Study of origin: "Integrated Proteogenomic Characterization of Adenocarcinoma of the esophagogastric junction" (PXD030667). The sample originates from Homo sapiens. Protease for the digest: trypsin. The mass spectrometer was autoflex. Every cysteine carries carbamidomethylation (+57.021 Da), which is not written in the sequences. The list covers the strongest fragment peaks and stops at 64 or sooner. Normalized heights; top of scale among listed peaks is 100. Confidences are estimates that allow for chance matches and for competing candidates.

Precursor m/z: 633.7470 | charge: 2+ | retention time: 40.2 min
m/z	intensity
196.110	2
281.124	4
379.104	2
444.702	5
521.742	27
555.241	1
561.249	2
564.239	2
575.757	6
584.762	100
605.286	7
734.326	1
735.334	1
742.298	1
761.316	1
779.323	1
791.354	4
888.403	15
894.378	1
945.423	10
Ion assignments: [(281.124, "b4-H3PO4"), (379.104, "b4"), (444.702, "y10^2"), (521.742, "y12^2"), (564.239, "b7-H3PO4"), (584.762, "parent-H3PO4^2"), (605.286, "y7"), (734.326, "y8"), (779.323, "b10-H3PO4"), (791.354, "y9"), (888.403, "y10"), (945.423, "y11")]
Plausible peptides:
#1 GS[Phospho]PGPGEGSAGGEK (prob. 99%)
Mods: phosphorylation on S2; Theoretical neutral mass: 1265.4925 Da; Matched intensity: 92%; Cleavages seen: 6 of 13; From protein: Transcription intermediary factor 1-beta (TRIM28, Q13263); Protein positions: 18-31; Precursor neutral mass: 1265.479 Da; Peptide ends: one end was not made by the enzyme; Residues whose order the peaks leave open: G1-S2, G8-K14